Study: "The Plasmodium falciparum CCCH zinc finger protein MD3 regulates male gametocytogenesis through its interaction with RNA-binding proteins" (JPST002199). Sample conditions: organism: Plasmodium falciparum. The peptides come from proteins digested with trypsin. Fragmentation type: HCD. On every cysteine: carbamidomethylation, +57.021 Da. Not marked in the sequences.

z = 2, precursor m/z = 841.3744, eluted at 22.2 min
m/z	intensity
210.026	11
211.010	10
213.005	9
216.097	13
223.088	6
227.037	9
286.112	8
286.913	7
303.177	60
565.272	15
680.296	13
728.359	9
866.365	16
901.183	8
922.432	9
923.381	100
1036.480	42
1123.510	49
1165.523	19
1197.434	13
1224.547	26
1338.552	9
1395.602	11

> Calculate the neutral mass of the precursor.
With 1.00728 as the proton mass, (m/z − 1.00728) × 2 = 1680.734 Da.

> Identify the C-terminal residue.
Arginine (R)

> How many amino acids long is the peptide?
It has 16 residues.

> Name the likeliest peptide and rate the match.
ATNGNTSLGGEDFDQR
Reliability: near certain, 99%

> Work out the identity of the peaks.
303.177 is y2; 565.272 is y4; 680.296 is y5; 866.365 is y7; 923.381 is y8; 1036.480 is y9; 1123.510 is y10; 1224.547 is y11; 1395.602 is y13; 216.097 is internal TN; 286.112 is internal NGN

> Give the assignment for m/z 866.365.
mz=866.365; ion=y7; description=the last 7 residues (GEDFDQR), charge 1+

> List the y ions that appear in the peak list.
y2, y4, y5, y7, y8, y9, y10, y11 and y13.